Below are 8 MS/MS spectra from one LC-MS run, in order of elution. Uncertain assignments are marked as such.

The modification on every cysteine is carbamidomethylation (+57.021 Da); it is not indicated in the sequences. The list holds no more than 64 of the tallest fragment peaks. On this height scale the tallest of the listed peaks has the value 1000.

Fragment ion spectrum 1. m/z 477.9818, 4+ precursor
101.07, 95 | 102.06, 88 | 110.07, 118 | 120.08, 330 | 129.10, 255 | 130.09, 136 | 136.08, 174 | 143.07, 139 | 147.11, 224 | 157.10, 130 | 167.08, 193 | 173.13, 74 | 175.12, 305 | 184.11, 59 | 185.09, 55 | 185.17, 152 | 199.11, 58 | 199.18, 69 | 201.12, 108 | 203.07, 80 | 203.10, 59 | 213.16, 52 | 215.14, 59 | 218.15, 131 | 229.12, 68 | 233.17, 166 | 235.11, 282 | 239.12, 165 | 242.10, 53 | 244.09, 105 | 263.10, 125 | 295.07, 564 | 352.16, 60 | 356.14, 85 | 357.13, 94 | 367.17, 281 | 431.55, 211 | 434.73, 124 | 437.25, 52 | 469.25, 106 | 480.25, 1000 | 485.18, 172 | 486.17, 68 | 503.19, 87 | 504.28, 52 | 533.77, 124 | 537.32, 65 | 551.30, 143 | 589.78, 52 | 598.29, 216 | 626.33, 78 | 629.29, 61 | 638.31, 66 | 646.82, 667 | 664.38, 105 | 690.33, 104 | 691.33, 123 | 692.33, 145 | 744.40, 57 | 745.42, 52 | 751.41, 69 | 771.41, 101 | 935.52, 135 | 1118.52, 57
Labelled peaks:
| m/z | ion |
|---|---|
| 101.07 | a1 |
| 102.06 | immonium E |
| 136.08 | immonium Y |
| 175.12 | y1 |
| 242.10 | b2-H2O |
| 356.14 | b3-H2O |
| 357.13 | b3-NH3 |
| 431.55 | y10³⁺ |
| 469.25 | y7²⁺ |
| 485.18 | b4-H2O |
| 503.19 | b4 |
| 533.77 | y8²⁺ |
| 537.32 | y4 |
| 589.78 | y9-NH3²⁺ |
| 598.29 | y9²⁺ |
| 638.31 | y10-NH3²⁺ |
| 646.82 | y10²⁺ |
Proposed sequence: QMNELPEEERDAYKR as its M+1 isotope - 0.99
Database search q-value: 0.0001
Protein's organism: Candida albicans
Measured neutral mass: 1907.898 Da (M+1 peak)

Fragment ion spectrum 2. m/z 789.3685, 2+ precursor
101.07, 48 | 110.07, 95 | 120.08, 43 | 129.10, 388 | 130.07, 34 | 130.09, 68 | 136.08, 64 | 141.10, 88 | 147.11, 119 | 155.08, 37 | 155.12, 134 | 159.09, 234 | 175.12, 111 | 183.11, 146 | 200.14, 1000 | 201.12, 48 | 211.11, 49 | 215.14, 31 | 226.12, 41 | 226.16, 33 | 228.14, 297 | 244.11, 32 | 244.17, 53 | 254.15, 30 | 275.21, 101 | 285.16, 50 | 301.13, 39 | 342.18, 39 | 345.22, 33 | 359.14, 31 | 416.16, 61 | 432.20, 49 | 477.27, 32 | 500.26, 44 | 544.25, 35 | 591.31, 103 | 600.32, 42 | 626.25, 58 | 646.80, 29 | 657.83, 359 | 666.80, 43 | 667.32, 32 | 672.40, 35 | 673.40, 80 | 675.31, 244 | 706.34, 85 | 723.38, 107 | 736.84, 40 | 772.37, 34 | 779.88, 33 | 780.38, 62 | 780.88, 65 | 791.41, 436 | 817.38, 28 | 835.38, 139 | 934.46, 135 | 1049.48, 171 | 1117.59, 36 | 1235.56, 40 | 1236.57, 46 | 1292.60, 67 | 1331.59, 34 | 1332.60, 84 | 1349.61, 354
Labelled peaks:
| m/z | ion |
|---|---|
| 129.10 | y1-H2O |
| 130.09 | y1-NH3 |
| 147.11 | y1 |
| 159.09 | immonium W |
| 200.14 | a2 |
| 211.11 | b2-NH3 |
| 228.14 | b2 |
| 244.11 | int. GW |
| 275.21 | y2 |
| 285.16 | b3 |
| 301.13 | int. GGW |
| 342.18 | b4 |
| 359.14 | int. GWD |
| 416.16 | int. GGWD |
| 477.27 | y4 |
| 591.31 | y5 |
| 646.80 | y11²⁺ |
| 675.31 | y12²⁺ |
| 706.34 | y6 |
| 817.38 | y7-H2O |
| 835.38 | y7 |
| 934.46 | y8 |
| 1049.48 | y9 |
| 1235.56 | y10 |
| 1292.60 | y11 |
| 1331.59 | y12-H2O |
| 1332.60 | y12-H2O 13C |
| 1349.61 | y12 |
Proposed sequence: NIGGWDVEDNSDKK as its M+1 isotope - 0.99
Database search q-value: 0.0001
Protein's organism: Candida albicans
Measured neutral mass: 1576.722 Da (M+1 peak)

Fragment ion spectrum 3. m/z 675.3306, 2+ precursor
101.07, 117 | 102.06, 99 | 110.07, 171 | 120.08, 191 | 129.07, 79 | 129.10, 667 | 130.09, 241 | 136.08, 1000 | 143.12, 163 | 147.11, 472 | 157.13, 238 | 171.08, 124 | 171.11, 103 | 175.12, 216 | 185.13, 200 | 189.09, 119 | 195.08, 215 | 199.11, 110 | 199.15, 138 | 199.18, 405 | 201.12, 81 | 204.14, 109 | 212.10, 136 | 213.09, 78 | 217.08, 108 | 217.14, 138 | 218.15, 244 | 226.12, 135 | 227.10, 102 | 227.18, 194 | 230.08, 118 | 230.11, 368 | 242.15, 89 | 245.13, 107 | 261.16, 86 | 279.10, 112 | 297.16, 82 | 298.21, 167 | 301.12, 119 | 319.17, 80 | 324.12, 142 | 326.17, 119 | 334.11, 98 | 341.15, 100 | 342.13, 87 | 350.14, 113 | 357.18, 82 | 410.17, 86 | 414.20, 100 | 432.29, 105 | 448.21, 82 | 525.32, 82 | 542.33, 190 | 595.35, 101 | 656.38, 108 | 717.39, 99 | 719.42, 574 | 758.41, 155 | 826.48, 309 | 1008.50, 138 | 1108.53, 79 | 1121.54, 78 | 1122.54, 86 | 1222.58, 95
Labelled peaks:
| m/z | ion |
|---|---|
| 102.06 | immonium E |
| 129.10 | y1-H2O |
| 130.09 | y1-NH3 |
| 136.08 | immonium Y |
| 147.11 | y1 |
| 195.08 | b2-NH3 |
| 201.12 | y2-NH3 |
| 212.10 | b2 |
| 218.15 | y2 |
| 324.12 | b3-NH3 |
| 341.15 | b3 |
| 410.17 | b4-H2O |
| 432.29 | y4 |
| 595.35 | y5 |
| 758.41 | y6 |
| 1008.50 | y8 |
Proposed sequence: NPESYYYTIAK as its M+1 isotope - 0.99
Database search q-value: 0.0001
Protein's organism: Candida albicans
Measured neutral mass: 1348.647 Da (M+1 peak)

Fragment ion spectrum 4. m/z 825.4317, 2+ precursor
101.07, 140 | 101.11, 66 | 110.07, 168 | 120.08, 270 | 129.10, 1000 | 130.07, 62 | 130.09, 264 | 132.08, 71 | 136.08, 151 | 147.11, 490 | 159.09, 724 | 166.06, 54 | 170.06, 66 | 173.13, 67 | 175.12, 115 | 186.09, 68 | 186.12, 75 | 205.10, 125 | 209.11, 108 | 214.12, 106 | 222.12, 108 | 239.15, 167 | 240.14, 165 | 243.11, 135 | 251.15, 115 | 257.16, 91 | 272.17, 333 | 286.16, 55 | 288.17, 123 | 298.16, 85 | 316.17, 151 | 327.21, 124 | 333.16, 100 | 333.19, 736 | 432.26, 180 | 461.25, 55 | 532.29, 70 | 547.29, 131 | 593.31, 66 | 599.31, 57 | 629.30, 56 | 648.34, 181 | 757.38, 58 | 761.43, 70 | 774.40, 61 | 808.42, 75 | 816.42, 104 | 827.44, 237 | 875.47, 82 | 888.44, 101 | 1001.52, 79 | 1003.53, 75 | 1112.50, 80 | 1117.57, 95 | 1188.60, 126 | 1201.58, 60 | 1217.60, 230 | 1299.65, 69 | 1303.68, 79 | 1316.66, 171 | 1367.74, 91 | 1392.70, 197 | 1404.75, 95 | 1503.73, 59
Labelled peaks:
| m/z | ion |
|---|---|
| 101.07 | immonium Q |
| 101.11 | a1 |
| 120.08 | immonium F |
| 129.10 | y1-H2O |
| 130.09 | y1-NH3 |
| 147.11 | y1 |
| 159.09 | immonium W |
| 186.09 | int. QG |
| 205.10 | int. GF |
| 239.15 | b2-H2O |
| 240.14 | b2-NH3 |
| 243.11 | int. NQ |
| 257.16 | b2 |
| 286.16 | int. VW |
| 316.17 | y2-NH3 |
| 333.16 | int. QGF |
| 333.19 | y2 |
| 432.26 | y3 |
| 461.25 | b4 |
| 532.29 | b5 |
| 547.29 | y4 |
| 648.34 | y5 |
| 757.38 | b7-NH3 |
| 761.43 | y6 |
| 774.40 | b7 |
| 816.42 | p-NH3²⁺ |
| 875.47 | y7 |
| 888.44 | b8 |
| 1001.52 | b9 |
| 1003.53 | y8 |
| 1117.57 | y9 |
| 1188.60 | y10 |
| 1217.60 | b11 |
| 1299.65 | b12-NH3 |
| 1316.66 | b12 |
| 1392.70 | y12 |
| 1503.73 | y13-NH3 |
Proposed sequence: KQGFANQNITDVWK as its M+1 isotope - 0.99
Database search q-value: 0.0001
Protein's organism: Candida albicans
Measured neutral mass: 1648.849 Da (M+1 peak)

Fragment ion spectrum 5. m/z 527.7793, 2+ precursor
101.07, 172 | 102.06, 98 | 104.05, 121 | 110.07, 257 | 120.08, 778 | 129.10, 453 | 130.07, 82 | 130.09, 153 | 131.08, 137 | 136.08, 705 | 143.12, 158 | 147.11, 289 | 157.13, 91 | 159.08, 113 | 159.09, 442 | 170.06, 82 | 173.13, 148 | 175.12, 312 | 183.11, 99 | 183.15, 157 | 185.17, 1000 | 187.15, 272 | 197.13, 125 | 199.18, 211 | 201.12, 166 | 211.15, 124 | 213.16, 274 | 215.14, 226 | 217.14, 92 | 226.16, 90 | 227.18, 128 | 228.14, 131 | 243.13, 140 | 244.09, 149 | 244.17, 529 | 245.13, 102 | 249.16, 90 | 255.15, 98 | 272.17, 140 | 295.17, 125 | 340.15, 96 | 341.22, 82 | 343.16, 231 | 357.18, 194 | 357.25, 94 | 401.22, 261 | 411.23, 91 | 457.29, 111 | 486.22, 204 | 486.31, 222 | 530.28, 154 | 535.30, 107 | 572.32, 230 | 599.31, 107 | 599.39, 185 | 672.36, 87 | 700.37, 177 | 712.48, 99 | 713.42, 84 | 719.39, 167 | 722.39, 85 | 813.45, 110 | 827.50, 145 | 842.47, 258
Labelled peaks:
| m/z | ion |
|---|---|
| 102.06 | immonium E |
| 104.05 | immonium M |
| 136.08 | immonium Y |
| 173.13 | a2 |
| 175.12 | y1 |
| 183.11 | b2-H2O |
| 201.12 | b2 |
| 722.39 | y6 |
Proposed sequence: LSMAIEYAR as its M+1 isotope - 0.25 / TVFSNNFPK as its M+1 isotope - 0.10
Measured neutral mass: 1053.544 Da (M+1 peak)

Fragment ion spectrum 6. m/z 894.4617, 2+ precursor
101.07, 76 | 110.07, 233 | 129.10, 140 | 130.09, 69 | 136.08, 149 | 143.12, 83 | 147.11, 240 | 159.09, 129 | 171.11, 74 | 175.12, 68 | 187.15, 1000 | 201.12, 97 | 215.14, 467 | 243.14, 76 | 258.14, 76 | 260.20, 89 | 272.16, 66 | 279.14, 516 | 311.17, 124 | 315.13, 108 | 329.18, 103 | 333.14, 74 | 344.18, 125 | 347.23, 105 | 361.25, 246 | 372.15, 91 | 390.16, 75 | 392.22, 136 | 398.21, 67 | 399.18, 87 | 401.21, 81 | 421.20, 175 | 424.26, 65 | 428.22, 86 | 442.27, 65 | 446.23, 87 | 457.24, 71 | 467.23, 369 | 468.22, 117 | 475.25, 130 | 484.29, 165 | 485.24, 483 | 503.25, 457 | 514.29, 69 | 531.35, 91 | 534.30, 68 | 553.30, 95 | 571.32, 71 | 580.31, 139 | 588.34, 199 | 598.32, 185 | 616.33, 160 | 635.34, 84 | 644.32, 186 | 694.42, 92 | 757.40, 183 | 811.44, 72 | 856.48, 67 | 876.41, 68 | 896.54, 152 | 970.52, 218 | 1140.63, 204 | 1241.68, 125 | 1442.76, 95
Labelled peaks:
| m/z | ion |
|---|---|
| 110.07 | immonium H |
| 129.10 | y1-H2O |
| 130.09 | y1-NH3 |
| 147.11 | y1 |
| 187.15 | a2 |
| 215.14 | b2 |
| 260.20 | y2 |
| 272.16 | int. TGI |
| 344.18 | b3 |
| 347.23 | y3 |
| 484.29 | y4 |
| 644.32 | y5 |
| 757.40 | y6 |
| 856.48 | y7 |
| 970.52 | y8 |
| 1140.63 | y10 |
| 1241.68 | y11 |
Proposed sequence: TLESN[+0.9840]TGINVLCHSIK as its M+1 isotope - 0.50 / TLESNTGINVLCHSIK as its M+2 isotope - 0.40
Protein's organism: Candida albicans
Measured neutral mass: 1786.909 Da (M+1 peak)

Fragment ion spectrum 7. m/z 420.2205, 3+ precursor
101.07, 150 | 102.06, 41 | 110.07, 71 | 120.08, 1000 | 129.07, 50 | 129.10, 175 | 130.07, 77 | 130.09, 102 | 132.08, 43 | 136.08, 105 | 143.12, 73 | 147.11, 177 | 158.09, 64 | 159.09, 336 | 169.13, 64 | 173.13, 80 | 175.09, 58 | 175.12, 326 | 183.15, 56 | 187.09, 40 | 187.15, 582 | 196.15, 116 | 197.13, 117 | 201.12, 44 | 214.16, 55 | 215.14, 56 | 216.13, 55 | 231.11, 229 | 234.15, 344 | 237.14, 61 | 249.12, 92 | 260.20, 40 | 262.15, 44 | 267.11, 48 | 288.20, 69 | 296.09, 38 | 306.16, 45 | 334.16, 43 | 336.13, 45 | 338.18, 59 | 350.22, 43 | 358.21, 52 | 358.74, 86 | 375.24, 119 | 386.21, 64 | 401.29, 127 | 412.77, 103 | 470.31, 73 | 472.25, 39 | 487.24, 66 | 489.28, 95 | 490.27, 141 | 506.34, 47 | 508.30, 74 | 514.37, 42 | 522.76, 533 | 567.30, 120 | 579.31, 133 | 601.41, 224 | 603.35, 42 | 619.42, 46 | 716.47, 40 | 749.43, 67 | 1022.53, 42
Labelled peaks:
| m/z | ion |
|---|---|
| 136.08 | immonium Y |
| 158.09 | y1-NH3 |
| 175.12 | y1 |
| 187.15 | a2 |
| 197.13 | b2-H2O |
| 215.14 | b2 |
| 296.09 | int. ASD[+21.9819] |
| 338.18 | y2 |
| 487.24 | y9²⁺ |
| 508.30 | y4 |
| 522.76 | y10²⁺ |
| 579.31 | y11²⁺ |
| 749.43 | y7 |
Proposed sequence: TLASDGIAGLYR, carrying a sodium ion in place of a proton (+21.982 Da) at an undetermined site - 0.90
Protein's organism: Candida albicans
Measured neutral mass: 1257.640 Da

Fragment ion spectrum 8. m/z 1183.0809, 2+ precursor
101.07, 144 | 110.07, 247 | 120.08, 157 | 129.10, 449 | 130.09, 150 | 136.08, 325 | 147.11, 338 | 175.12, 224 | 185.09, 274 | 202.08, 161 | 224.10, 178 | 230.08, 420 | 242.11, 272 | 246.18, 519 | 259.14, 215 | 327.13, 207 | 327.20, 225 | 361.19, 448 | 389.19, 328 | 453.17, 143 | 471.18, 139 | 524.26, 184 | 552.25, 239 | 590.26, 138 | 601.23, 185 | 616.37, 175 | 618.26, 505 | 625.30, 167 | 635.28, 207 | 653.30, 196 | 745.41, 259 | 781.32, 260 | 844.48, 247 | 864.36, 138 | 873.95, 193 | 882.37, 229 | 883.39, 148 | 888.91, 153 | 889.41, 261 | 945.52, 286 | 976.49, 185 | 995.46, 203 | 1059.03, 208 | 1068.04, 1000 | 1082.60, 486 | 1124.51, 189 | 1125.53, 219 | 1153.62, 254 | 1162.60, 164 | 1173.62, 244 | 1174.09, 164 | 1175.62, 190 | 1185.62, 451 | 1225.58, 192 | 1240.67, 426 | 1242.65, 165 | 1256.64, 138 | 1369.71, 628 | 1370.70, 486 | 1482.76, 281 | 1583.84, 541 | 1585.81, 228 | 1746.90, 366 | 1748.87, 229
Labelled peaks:
| m/z | ion |
|---|---|
| 101.07 | immonium Q |
| 110.07 | immonium H |
| 120.08 | immonium F |
| 129.10 | y1-H2O |
| 130.09 | y1-NH3 |
| 136.08 | immonium Y |
| 147.11 | y1 |
| 185.09 | int. PS |
| 202.08 | a2 |
| 224.10 | int. PSG-H2O |
| 230.08 | b2 |
| 242.11 | int. PSG |
| 246.18 | y2 |
| 327.13 | b3 |
| 389.19 | int. PSGF |
| 453.17 | b5-H2O |
| 471.18 | b5 |
| 552.25 | int. PSGFY |
| 590.26 | a6 |
| 601.23 | b6-NH3 |
| 616.37 | y5 |
| 618.26 | b6 |
| 653.30 | int. PSGFYT |
| 745.41 | y6 |
| 781.32 | b7 |
| 844.48 | y7 |
| 864.36 | b8-H2O |
| 873.95 | y15²⁺ |
| 882.37 | b8 |
| 945.52 | y8 |
| 995.46 | b9 |
| 1059.03 | y19-H2O²⁺ |
| 1068.04 | y19²⁺ |
| 1082.60 | y9 |
| 1124.51 | b10 |
| 1125.53 | b10 13C |
| 1153.62 | y10 |
| 1174.09 | p-NH3²⁺ |
| 1240.67 | y11 |
| 1369.71 | y12 |
| 1482.76 | y13 |
| 1583.84 | y14 |
| 1746.90 | y15 |
Proposed sequence: NDPSGFYTIESAHTVEEQIVK as its M+1 isotope - 0.99
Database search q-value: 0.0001
Protein's organism: Candida albicans
Measured neutral mass: 2364.147 Da (M+1 peak)

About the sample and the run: Source organism: Candida albicans. Recorded for this sample: material: isolated mitochondria; extract: FASP trypsin digest. Cleaved with trypsin. Acquired on LTQ Orbitrap Elite with HCD.